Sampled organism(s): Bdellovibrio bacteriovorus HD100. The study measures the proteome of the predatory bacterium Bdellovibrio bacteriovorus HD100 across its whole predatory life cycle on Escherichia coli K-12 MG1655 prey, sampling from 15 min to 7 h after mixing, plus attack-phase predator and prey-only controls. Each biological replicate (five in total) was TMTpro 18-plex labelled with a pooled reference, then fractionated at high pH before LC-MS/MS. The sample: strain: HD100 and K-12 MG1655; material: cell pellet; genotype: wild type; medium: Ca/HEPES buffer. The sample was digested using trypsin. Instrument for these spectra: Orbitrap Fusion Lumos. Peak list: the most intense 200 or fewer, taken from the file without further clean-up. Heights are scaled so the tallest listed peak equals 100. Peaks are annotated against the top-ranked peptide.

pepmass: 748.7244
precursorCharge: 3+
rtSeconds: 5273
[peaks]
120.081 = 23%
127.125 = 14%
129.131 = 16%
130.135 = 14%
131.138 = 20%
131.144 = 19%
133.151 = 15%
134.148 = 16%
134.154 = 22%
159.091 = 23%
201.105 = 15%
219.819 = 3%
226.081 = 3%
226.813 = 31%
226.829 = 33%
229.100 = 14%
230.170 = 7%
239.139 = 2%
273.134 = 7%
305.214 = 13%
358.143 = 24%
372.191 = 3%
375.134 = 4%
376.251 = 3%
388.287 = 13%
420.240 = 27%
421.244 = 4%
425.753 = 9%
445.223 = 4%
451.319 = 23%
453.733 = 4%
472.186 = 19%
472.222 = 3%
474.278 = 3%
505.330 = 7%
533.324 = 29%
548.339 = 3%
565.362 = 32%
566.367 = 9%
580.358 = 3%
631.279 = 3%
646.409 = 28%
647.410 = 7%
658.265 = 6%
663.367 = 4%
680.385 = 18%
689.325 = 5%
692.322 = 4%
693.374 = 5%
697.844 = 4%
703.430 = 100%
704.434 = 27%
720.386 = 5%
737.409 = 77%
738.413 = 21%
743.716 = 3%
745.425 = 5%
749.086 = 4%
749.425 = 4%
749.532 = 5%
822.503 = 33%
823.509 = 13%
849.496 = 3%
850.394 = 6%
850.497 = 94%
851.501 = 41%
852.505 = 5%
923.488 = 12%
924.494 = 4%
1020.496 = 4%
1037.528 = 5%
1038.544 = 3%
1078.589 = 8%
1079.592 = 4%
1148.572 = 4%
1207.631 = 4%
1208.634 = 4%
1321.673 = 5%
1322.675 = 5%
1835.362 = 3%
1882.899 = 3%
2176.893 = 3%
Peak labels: 451.319 -> y1 +K[TMTpro], 565.362 -> y2 +N, 680.385 -> y3 +D, 737.409 -> y4 +G, 923.488 -> y5 +W, 1037.528 -> y6 +N, 420.240 -> b1 +[TMTpro]-D, 533.324 -> b2 +I, 646.409 -> b3 +L, 703.430 -> b4 +G, 850.497 -> b5 +F, 1078.589 -> b7 +PM, 1207.631 -> b8 +E, 1321.673 -> b9 +N, 548.339 -> y2-NH3, 663.367 -> y3-NH3, 720.386 -> y4-NH3, 453.733 -> y5-NH3++, 1020.496 -> y6-NH3, 1148.572 -> y7-H2O, 689.325 -> y9-NH3++, 505.330 -> a2, 822.503 -> a5, 201.105 -> internal PM-CO, 229.100 -> internal PM, 358.143 -> internal PME, 375.134 -> internal MEN, 472.186 -> internal PMEN, 658.265 -> internal PMENW, 120.081 -> imm F, 159.091 -> imm W, 305.214 -> cleaved tag, 127.125 -> reporter ion, 129.131 -> reporter ion, 130.135 -> reporter ion, 131.138 -> reporter ion, 131.144 -> reporter ion, 133.151 -> reporter ion, 134.148 -> reporter ion, 134.154 -> reporter ion, 421.244 -> b1 13C, 566.367 -> y2 13C, 647.410 -> b3 13C, 704.434 -> b4 13C, 738.413 -> y4 13C, 823.509 -> a5 13C, 851.501 -> b5 13C, 852.505 -> b5 13C2, 924.494 -> y5 13C, 1079.592 -> b7 13C, 1208.634 -> b8 13C, 1322.675 -> b9 13C
Suggested sequence: [TMTpro]-DILGFPMENWGDNK[TMTpro]
ID confidence: confident, 99%
Modified residues: a TMTpro tag on the N-terminus and a TMTpro tag on K14; Chemical formula: C89[13C]14H156N20[15N]4O29S; Matched intensity: 84%; Bond coverage: 12 of 13; Species: Bdellovibrio bacteriovorus; Residues the ladder does not order: P6-M7